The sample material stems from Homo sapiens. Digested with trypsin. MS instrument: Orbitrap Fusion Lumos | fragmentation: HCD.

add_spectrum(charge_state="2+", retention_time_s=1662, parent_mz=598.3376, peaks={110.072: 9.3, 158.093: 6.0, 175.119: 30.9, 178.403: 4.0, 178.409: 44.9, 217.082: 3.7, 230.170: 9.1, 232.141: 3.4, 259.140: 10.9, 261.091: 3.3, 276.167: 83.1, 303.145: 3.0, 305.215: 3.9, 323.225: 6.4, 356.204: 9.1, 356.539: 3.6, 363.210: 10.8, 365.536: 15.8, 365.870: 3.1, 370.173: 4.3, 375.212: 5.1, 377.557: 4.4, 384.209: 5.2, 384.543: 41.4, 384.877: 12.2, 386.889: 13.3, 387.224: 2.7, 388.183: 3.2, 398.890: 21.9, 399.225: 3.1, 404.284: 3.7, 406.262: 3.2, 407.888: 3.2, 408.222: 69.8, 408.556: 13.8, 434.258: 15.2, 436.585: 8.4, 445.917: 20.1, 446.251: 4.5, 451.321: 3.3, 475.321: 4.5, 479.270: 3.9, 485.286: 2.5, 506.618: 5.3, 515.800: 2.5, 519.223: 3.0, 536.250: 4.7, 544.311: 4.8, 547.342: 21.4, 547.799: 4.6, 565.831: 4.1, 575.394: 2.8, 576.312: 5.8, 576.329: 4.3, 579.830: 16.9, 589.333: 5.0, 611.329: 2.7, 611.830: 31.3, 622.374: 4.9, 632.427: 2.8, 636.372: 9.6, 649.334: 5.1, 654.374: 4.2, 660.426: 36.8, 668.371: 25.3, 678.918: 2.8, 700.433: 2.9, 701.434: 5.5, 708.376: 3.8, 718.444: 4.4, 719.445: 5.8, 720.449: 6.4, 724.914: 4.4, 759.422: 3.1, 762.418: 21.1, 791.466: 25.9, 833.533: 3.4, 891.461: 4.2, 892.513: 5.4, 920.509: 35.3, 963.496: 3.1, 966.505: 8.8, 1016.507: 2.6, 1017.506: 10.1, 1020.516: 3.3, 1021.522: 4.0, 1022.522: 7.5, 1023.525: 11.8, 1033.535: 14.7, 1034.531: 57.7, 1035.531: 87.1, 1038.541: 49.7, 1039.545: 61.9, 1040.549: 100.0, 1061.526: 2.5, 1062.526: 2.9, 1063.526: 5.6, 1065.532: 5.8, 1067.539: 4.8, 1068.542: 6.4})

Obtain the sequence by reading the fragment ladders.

Given a precursor m/z of 598.3376 and a charge of 2+, the neutral mass equals 1194.661 Da.

y ladder from the C-terminus, baseline water + proton = 19.018:
y1 175.119: +156.101 = R
y2 276.167: +101.048 = T
y4 536.250: +260.083 = maybe E + M; order not shown
y5 649.334: +113.084 = L/I
y6 762.418: +113.084 = L/I
How far from the last y ion to MH+? 433.25 = E with the terminal +304.21

Stepping through the b ions from the N-terminus, beginning from a proton (1.007):
b1 434.258: +433.251 = E with the terminal +304.21
b2 547.342: +113.084 = L/I
b3 660.426: +113.084 = L/I
b4 791.466: +131.040 = M
b5 920.509: +129.043 = E
Delta (MH+ - H2O - last b): 257.15 = maybe R + T; order not shown

Peptide match [TMTpro]-ELLMETR; calc. mass 1194.660 Da. Telling L from I takes more than these masses.

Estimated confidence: very high, 99%
Ions assigned: y1 = 175.119 | y2 = 276.167 | y4 = 536.250 | y5 = 649.334 | y6 = 762.418 | b1 = 434.258 | b2 = 547.342 | b3 = 660.426 | b4 = 791.466 | b5 = 920.509 | y1-NH3 = 158.093 | y2-NH3 = 259.140 | y3-NH3 = 388.183 | y4-NH3 = 519.223 | a1 = 406.262 | a3 = 632.427 | a5 = 892.513 | precursor-H2O^2 = 589.333 | tag ion = 305.215